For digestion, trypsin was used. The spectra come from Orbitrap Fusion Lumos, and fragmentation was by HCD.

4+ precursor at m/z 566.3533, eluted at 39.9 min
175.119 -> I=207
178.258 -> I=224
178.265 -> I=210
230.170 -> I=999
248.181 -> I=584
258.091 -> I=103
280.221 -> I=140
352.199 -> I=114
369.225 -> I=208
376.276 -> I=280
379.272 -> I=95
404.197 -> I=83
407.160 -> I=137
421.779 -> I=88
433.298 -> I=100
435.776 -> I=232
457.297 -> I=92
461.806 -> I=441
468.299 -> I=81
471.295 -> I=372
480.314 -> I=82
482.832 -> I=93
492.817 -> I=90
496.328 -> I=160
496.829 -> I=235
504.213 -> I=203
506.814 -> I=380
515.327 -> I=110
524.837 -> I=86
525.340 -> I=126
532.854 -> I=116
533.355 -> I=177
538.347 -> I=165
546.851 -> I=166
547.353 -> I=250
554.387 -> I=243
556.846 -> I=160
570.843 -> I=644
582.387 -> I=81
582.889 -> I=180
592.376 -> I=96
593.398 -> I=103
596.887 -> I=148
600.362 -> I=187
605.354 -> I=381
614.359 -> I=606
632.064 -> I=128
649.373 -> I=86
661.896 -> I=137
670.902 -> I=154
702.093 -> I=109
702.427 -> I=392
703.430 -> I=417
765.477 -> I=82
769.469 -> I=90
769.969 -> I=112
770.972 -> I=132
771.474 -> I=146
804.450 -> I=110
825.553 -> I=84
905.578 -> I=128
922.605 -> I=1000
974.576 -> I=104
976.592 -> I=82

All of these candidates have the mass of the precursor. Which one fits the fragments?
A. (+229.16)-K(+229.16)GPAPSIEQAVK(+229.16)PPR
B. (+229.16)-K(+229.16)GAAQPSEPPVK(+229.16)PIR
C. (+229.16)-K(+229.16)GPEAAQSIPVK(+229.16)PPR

Chosen: C ((+229.16)-K(+229.16)GPEAAQSIPVK(+229.16)PPR). Matching b and y ions: 4 for A, 3 for B and 12 for C.

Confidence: 99%
Peak annotations: 175.12 y1 | 230.17 intact tag | 352.20 y3-NH3 | 369.23 y3 | 435.78 b4²⁺ | 461.81 y6²⁺ | 471.30 b5²⁺ | 506.81 b6²⁺ | 554.39 internal PVK(+229.16) | 570.84 b7²⁺ | 605.35 b8-H2O²⁺ | 614.36 b8²⁺ | 632.06 b12³⁺ | 661.90 b9-H2O²⁺ | 670.90 b9²⁺ | 825.55 y5 | 905.58 y6-NH3 | 922.61 y6